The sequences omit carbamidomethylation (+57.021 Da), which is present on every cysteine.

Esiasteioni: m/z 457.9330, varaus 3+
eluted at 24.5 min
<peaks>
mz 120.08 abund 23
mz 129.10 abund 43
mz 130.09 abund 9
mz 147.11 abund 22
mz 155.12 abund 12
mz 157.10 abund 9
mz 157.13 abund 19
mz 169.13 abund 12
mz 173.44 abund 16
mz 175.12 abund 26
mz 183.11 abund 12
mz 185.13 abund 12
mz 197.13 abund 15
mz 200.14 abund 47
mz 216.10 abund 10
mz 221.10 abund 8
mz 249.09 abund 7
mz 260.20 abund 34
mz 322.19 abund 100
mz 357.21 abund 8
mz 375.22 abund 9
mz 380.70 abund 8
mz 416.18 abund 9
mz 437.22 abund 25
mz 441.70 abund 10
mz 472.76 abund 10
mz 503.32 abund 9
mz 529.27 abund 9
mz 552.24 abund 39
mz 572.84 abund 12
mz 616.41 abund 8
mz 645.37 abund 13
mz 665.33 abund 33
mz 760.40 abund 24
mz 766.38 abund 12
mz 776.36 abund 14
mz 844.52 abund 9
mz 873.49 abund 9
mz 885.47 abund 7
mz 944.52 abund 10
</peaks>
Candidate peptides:
1. NIGDKDIIKDLK - near certain
Molecular formula: C60H106N16O20
Explained intensity: 29%
Cleavages seen: 7 of 11
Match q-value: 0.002
Order not shown by the fragments: N1-I2, G3-K5, D6-I7
Annotated peaks:
y1-H2O: 129.10
y1-NH3: 130.09
y1: 147.11
a2: 200.14
y2: 260.20
y3-H2O: 357.21
y3: 375.22
y4: 503.32
y10^2+: 572.84
y5: 616.41
y7: 844.52

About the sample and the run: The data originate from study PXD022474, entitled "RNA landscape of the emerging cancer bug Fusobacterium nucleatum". Sample from Fusobacterium nucleatum subsp. nucleatum ATCC 23726. Conditions of this sample: strain: ATCC 23726. The proteins had been digested by trypsin. For these measurements the instrument was Orbitrap Fusion and fragmentation was done by HCD.